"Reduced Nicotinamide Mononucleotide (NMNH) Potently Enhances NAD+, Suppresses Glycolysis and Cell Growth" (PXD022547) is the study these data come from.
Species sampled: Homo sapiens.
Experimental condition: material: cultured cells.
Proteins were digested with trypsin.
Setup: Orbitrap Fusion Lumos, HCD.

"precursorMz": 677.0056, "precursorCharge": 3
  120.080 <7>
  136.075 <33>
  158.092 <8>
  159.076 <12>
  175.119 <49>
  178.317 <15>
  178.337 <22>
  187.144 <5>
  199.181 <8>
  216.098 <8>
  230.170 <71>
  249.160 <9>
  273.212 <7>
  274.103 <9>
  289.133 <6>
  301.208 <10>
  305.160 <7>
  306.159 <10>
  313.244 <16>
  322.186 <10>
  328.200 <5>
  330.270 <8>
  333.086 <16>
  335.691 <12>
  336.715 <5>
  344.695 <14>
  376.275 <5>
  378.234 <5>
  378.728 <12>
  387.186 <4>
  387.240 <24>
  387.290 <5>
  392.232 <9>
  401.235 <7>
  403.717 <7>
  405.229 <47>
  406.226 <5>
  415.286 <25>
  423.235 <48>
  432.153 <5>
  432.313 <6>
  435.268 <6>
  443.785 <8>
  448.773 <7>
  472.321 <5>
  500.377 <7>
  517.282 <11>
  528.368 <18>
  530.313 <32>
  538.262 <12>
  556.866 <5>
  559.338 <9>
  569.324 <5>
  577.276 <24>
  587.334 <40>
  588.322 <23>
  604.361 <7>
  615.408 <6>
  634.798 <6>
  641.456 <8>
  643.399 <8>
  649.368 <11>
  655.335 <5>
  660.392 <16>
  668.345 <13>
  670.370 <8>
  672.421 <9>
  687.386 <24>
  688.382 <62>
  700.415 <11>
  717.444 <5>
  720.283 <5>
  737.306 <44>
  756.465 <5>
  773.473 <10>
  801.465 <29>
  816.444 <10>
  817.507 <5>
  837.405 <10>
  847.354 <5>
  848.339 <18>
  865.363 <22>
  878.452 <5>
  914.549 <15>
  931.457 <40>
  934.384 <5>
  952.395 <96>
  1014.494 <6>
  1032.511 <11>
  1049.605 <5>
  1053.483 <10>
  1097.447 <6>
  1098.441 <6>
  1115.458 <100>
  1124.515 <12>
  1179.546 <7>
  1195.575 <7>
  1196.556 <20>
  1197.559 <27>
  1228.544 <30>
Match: TGDGK(tmt)ILYSQC(cam)GDVMR
Est. probability: 99%
Modified residues: a TMT 6/10/11-plex tag on K5 and carbamidomethylation on C11
Chemical formula: C82[13C]4H142N23[15N]O28S2
Calculated mass: 2027.9971 Da
Precursor error: -1.1 ppm
Share of listed intensity explained: 60%
Backbone bonds with an ion: 12 of 15
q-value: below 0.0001
From protein: Myosin light polypeptide 6 (MYL6, P60660)
Residues: 22-37
Organism: Homo sapiens
Stretches of unproven order: T1-G2, G4-K5, G12-D13
Assignments: y9 = 1115.458 | y8 = 952.395 | whole tag = 230.170 | b5 = 688.382 | y1 = 175.119 | y3 = 405.229 | y6 = 737.306 | internal GDGK(tmt) = 587.334 | immonium Y = 136.075 | internal DGK(tmt) = 530.313 | y10 = 1228.544 | b6 = 801.465 | internal GK(tmt) = 415.286 | y5 = 577.276 | y7 = 865.363 | internal GK(tmt)I = 528.368 | y7-NH3 = 848.339 | internal C(cam)GD = 333.086 | b7 = 914.549 | b5 2+ = 344.695 | b5-H2O 2+ = 335.691 | b2 = 159.076 | y2 = 306.159 | a6 = 773.473 | b6-H2O 2+ = 392.232 | b3 = 274.103 | b5-H2O = 670.370 | internal DGK(tmt)I = 643.399 | y1-NH3 = 158.092 | internal GK(tmt)IL = 641.456 | internal SQ = 216.098 | b7-H2O 2+ = 448.773 | b6 2+ = 401.235 | y2-NH3 = 289.133 | y9-NH3 = 1098.441 | y9-H2O = 1097.447 | y7-H2O = 847.354 | y6-NH3 = 720.283 | internal C(cam)GDV = 432.153 | internal GK(tmt)-CO = 387.290 | y8-H2O = 934.384 | y13 2+ = 878.452